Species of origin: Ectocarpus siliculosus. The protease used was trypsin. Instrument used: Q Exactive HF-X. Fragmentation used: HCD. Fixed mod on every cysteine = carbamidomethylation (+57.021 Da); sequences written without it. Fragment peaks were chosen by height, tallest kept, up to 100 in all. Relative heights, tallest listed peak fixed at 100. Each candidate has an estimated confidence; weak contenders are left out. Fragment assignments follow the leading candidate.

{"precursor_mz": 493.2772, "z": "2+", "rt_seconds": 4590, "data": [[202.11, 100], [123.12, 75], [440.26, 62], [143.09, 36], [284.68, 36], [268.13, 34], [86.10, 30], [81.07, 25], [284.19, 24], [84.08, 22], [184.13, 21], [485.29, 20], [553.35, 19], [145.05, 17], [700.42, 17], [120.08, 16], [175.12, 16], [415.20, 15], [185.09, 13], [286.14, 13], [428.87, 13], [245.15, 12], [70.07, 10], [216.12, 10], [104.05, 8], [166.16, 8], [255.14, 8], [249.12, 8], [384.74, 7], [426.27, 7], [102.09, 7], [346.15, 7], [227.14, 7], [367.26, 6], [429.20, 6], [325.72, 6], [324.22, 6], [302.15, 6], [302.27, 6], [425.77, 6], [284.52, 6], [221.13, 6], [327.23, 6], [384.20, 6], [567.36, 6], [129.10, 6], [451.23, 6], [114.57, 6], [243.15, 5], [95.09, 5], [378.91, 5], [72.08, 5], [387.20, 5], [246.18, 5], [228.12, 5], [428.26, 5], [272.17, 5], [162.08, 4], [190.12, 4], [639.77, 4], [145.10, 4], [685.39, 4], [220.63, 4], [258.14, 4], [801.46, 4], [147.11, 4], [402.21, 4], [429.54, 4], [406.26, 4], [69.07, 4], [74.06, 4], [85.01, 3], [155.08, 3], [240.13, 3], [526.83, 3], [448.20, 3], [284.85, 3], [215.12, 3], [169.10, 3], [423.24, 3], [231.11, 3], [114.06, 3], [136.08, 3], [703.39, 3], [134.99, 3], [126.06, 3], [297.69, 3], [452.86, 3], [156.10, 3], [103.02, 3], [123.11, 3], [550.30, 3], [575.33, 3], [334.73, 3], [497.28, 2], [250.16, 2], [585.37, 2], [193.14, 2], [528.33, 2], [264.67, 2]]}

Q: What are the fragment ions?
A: y1 +R (175.12), y2 +P (272.17), y4 +PA (440.26), y4^2 (220.63), y5 +L (553.35), y6 +F (700.42), y7 +T (801.46), b1 +(ac)-A (114.06), b2 +A (185.09), b3 +T (286.14), y2-17 (255.14), y4-17 (423.24), b3-18 (268.13), b4-18 (415.20), a3 (258.14), P immonium (70.07), T immonium (74.06), L/I immonium (86.10), F immonium (120.08)

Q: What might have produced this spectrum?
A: {"(ac)-AATFLPAPR": 0.99}

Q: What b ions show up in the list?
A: b1, b2 and b3.

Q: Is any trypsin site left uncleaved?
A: No missed cleavages.

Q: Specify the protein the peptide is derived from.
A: SKI-interacting protein SKIP SNW domain-containing protein (Esi_0032_0079, D7FX35), residues 2 to 10.